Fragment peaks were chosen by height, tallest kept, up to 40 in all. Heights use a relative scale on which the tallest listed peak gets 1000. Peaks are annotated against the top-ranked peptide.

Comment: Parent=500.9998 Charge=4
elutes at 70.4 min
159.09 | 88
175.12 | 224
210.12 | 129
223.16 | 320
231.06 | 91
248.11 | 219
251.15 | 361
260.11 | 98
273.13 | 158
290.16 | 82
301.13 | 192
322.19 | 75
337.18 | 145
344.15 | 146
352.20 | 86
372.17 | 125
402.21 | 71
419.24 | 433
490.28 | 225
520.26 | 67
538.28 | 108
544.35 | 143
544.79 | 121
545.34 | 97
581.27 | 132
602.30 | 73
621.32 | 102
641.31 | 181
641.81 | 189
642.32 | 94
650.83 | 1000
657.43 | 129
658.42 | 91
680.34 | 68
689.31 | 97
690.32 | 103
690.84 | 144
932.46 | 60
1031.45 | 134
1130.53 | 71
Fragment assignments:
- y1, 175.12
- y2, 322.19
- y3, 419.24
- y3 2+, 210.12
- y4, 490.28
- y5, 621.32
- y8, 932.46
- y9 2+, 544.79
- y10 2+, 602.30
- y11 2+, 650.83
- b2, 251.15
- b3, 352.20
- b4, 538.28
- b10 2+, 641.31
- b11 2+, 690.84
- y3-NH3, 402.21
- y11-NH3 2+, 642.32
- b4-H2O, 520.26
- a2, 223.16
- int PDRPD, 581.27
- int PDRPDV, 680.34
- imm(W), 159.09
- b10 2+ M+1, 641.81
Possible sequences:
- HITWYPDRPDVMAPFR (0.99)
Calculated monoisotopic mass: 1999.9727 Da
Mass error: -1.3 ppm
Matched intensity: 67%
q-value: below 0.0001
Species: Paracoccus denitrificans

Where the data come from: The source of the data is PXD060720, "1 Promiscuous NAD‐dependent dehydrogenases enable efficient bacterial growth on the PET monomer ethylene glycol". Sample source (organism): Paracoccus denitrificans SD1. The study asks which enzymes let Paracoccus denitrificans grow on the PET monomer ethylene glycol. Label-free whole-cell proteomics compared cells grown on ethylene glycol with cells grown on glyoxylate, and also profiled laboratory-evolved strains grown on ethylene glycol. Sample details: material: cells. Digestion was done with trypsin. Acquisition: HCD on Orbitrap Exploris 480.